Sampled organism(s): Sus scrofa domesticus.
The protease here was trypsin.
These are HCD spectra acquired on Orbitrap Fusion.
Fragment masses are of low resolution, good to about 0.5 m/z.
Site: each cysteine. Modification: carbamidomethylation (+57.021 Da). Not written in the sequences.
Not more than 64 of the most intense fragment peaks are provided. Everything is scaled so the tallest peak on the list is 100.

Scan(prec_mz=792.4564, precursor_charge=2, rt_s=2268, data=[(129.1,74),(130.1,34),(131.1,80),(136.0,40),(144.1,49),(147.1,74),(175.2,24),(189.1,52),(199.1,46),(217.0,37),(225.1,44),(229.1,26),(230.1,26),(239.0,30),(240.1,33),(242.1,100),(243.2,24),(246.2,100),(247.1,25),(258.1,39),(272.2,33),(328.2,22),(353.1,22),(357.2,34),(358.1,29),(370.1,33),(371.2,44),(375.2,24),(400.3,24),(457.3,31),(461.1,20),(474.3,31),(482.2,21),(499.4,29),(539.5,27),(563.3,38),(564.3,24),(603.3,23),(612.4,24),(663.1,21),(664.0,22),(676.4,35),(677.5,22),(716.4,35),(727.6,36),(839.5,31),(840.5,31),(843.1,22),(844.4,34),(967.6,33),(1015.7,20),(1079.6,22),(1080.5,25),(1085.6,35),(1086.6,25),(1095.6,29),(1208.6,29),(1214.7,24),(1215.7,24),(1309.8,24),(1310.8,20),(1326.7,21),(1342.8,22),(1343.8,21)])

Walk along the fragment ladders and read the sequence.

The uncharged mass of the precursor at m/z 792.4564 (2+) is 1582.898 Da.

y-ion series, C-terminus onward, starting at 19.018 (water plus a proton):
y1 147.1: +128.1 = K/Q
y2 246.2: +99.1 = V
y3 375.2: +129.0 = E
y4 474.3: +99.1 = V
y5 603.3: +129.0 = E
y6 716.4: +113.1 = L/I
y7 844.4: +128.0 = K/Q
y9 1085.6: +241.2 = a gap, perhaps K/Q + L/I
y10 1214.7: +129.1 = E
y11 1342.8: +128.1 = K/Q
Between the last y ion and the whole peptide (MH+): 241.1 = a gap, perhaps K/Q + L/I

The b series goes from the N-terminus, and its starting value is a proton (1.007):
b2 242.1: +241.1 = a gap, perhaps K/Q + L/I
b3 370.1: +128.0 = K/Q
b4 499.4: +129.3 = E
b5 612.4: +113.0 = L/I

Between the cleavages of b 612.4 and y 844.4, by the precursor mass: 128.1 = K/Q

The steps fix [241.1](K/Q)EL(K/Q)(K/Q)LEVEV(K/Q), where a mass stands for residues that they leave open. Leu and Ile weigh the same, so both are written L.

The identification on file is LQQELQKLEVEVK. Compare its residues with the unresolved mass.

241.1 = LQ (calculated 241.143)
The whole peptide comes to 1582.893 Da, against 1582.898 measured.

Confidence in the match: 99%
Peak labels: 129.1 y1-18; 147.1 y1; 225.1 b2-17; 229.1 y2-17; 242.1 b2; 246.2 y2; 353.1 b3-17; 370.1 b3; 375.2 y3; 474.3 y4; 482.2 b4-17; 499.4 b4; 603.3 y5; 612.4 b5; 716.4 y6; 844.4 y7; 1085.6 y9; 1086.6 y9 13C; 1214.7 y10; 1342.8 y11; 1343.8 y11 13C